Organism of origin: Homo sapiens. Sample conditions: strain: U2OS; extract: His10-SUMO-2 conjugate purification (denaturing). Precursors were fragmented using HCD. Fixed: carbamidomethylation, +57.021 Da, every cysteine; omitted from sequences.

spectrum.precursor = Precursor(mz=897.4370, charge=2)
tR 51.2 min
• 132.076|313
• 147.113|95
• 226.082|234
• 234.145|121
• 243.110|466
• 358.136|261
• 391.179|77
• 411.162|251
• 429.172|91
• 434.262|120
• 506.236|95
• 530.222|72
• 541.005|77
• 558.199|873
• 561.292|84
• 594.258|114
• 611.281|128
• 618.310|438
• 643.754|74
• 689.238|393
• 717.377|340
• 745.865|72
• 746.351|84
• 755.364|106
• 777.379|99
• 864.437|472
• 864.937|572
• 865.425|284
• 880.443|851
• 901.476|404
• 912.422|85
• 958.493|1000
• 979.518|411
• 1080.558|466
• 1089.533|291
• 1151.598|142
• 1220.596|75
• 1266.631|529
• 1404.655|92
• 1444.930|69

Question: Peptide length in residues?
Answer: Length: 16 residues.

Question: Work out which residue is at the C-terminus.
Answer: Lysine, symbol K.

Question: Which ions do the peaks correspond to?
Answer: 147.11 is y1 +K, 391.18 is y3 +DE, 561.29 is y5 +GL, 618.31 is y6 +G, 717.38 is y7 +V, 880.44 is y8 +Y, 979.52 is y9 +V, 1080.56 is y10 +T, 1151.60 is y11 +A, 1266.63 is y12 +D, 745.87 is y14-H2O^2, 746.35 is y14-NH3^2, 358.14 is internal NQD, 429.17 is internal NQDA

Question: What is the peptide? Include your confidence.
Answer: ERNQDATVYVGGLDEK - 0.99

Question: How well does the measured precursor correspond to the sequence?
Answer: The error is +0.2 ppm relative to the theoretical m/z of 897.4369.